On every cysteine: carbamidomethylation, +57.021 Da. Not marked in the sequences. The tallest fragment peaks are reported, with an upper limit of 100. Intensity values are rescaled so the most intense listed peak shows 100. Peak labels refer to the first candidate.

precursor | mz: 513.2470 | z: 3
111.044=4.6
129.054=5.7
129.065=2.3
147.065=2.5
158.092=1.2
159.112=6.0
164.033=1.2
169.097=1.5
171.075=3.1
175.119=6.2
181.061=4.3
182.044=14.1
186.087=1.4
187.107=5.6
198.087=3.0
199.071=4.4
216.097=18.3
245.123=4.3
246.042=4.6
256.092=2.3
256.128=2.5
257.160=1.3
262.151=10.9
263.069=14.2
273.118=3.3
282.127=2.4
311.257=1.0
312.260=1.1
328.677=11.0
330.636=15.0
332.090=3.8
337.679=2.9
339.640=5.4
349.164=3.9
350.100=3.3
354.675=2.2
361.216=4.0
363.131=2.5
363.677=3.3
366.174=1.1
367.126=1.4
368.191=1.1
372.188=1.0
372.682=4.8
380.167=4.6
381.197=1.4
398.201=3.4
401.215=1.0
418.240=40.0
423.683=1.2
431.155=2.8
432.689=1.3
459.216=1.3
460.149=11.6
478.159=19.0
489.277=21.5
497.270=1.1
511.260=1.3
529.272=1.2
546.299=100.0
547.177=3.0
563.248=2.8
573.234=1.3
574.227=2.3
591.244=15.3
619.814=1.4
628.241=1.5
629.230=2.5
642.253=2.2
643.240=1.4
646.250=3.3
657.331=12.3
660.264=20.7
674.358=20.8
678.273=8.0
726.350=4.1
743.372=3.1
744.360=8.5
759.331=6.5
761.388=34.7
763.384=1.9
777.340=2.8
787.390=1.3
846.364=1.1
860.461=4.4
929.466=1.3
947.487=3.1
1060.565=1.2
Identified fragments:
y1	175.119
y2	262.151
y3	361.216
y4	418.240
y5	489.277
y6	546.299
y7	674.358
y7²⁺	337.679
y8	761.388
y8²⁺	381.197
y9	860.461
y10	947.487
y11	1060.565
b2	263.069
b3	350.100
b4	478.159
b5	591.244
b6	678.273
b7	777.340
y1-NH3	158.092
y2-NH3	245.123
y4-NH3	401.215
y6-NH3	529.272
y7-NH3	657.331
y7-H2O²⁺	328.677
y8-H2O	743.372
y8-NH3	744.360
y8-NH3²⁺	372.682
b2-CH4SO	199.071
b3-H2O	332.090
b4-H2O	460.149
b5-H2O	573.234
b6-H2O	660.264
b7-H2O	759.331
b8-H2O	846.364
a5	563.248
internal GA	129.065
internal SV-CO	159.112
internal SV-H2O	169.097
internal QG	186.087
internal SV	187.107
internal SQ-H2O	198.087
internal SQ	216.097
internal SQG	273.118
internal M[+15.9949]SQ	363.131
internal VSQG	372.188
Top candidate: DM[+15.9949]SQISVSQGAGVSR 0.99
PTMs: oxidation on M2 | Chemical formula: C60H104N20O25S | Precursor error: -0.7 ppm | Intensity explained: 78% | From protein: Nuclear factor of activated T-cells, cytoplasmic 3 (NFATC3, Q12968) | Protein's organism: Homo sapiens | Neutral mass: 1536.719 Da | Order taken from the database: D1-M2

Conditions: Sampled organism(s): Homo sapiens. Cleavage enzyme: trypsin. Fragmented using HCD.